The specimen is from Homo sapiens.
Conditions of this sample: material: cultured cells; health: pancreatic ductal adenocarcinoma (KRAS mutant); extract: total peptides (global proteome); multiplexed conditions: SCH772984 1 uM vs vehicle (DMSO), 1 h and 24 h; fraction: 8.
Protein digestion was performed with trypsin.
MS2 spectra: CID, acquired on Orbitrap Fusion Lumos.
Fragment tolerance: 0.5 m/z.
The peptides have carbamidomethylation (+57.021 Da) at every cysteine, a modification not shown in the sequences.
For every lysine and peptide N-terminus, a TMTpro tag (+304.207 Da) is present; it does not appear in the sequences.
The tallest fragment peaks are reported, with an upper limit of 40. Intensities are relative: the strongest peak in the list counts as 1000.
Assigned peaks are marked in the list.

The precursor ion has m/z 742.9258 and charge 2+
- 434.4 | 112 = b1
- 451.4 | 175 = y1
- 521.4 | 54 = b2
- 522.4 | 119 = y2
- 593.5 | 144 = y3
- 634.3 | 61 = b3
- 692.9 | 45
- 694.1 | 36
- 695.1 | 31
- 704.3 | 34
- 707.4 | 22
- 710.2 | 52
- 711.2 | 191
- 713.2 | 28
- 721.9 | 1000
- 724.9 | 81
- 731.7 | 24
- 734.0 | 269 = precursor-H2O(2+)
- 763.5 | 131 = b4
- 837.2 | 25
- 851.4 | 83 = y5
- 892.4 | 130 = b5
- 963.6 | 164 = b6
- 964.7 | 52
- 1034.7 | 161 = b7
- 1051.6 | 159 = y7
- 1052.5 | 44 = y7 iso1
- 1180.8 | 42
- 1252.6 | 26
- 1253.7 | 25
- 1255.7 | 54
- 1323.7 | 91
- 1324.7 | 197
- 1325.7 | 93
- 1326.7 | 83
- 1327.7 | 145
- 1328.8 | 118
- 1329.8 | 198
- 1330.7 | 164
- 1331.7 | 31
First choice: ESLEEAAK
Certainty: 99%
Calculated monoisotopic mass: 1483.8379 Da | Error: -0.6 ppm | Cleavages seen: 7 of 7 | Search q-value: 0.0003 | Taxon: Homo sapiens